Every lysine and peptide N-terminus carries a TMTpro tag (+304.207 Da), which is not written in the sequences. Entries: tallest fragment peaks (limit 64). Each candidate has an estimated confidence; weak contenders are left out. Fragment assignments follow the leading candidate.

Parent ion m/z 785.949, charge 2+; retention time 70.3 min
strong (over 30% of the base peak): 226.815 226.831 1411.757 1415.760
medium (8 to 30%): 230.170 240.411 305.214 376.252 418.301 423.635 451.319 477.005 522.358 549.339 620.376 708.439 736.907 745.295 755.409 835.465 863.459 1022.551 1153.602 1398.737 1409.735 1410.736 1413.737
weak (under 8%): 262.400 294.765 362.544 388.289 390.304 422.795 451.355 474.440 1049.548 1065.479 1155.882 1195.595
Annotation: y1 +K = 451.319, y2 +A = 522.358, y3 +W = 708.439, y6 +ANE = 1022.551, y7 +M = 1153.602, b1 +L = 418.301, b2 +M = 549.339, b3 +A = 620.376, b5 +NE = 863.459, b6 +W = 1049.548, a1 = 390.304, a5 = 835.465, whole tag = 305.214
Sequence: LMANEWAK [very high]
Chemical formula: C59[13C]14H117N13[15N]4O18S
Calculated mass: 1569.8834 Da
Intensity explained: 31%
Precursor neutral mass: 1569.883 Da
Residues whose order the peaks leave open: N4-E5

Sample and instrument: Protease used: trypsin. Instrument | Orbitrap Fusion Lumos.